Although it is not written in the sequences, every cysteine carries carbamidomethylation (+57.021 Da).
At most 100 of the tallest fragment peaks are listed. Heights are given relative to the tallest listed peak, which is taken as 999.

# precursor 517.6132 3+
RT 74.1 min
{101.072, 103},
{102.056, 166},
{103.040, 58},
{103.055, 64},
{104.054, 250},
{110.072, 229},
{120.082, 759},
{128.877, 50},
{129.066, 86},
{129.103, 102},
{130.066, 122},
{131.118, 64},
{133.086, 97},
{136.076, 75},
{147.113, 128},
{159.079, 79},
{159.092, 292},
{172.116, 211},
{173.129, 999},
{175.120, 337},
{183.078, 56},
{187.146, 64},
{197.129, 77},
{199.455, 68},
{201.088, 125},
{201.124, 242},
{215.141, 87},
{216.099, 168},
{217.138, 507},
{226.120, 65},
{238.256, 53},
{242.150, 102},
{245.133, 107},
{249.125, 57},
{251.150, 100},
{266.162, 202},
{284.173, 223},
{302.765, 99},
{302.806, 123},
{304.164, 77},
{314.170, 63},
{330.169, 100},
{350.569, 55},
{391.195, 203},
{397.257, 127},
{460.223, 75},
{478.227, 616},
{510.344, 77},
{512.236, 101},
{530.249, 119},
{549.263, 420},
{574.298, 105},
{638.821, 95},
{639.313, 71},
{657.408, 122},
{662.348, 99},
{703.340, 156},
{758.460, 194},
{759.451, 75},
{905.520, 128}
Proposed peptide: MLTNWFTFLLHK
Match confidence: high, 99%
Formula: C76H111N17O16S
Monoisotopic mass: 1549.8115 Da
Explained intensity: 36%
Backbone bonds with an ion: 9 of 11
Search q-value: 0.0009
Observed mass: 1549.818 Da
Peak assignments:
m/z 147.113: y1
m/z 284.173: y2
m/z 397.257: y3
m/z 510.344: y4
m/z 657.408: y5
m/z 758.460: y6
m/z 905.520: y7
m/z 245.133: b2
m/z 460.223: b4
m/z 129.103: y1-H2O
m/z 266.162: y2-H2O
m/z 217.138: a2
m/z 104.054: imm. M
m/z 110.072: imm. H
m/z 120.082: imm. F
m/z 159.092: imm. W

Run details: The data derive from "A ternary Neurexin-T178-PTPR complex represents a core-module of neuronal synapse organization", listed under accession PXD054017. The study's record names Mus musculus and Rattus norvegicus. The proteins were cleaved with trypsin. Dissociation method: HCD.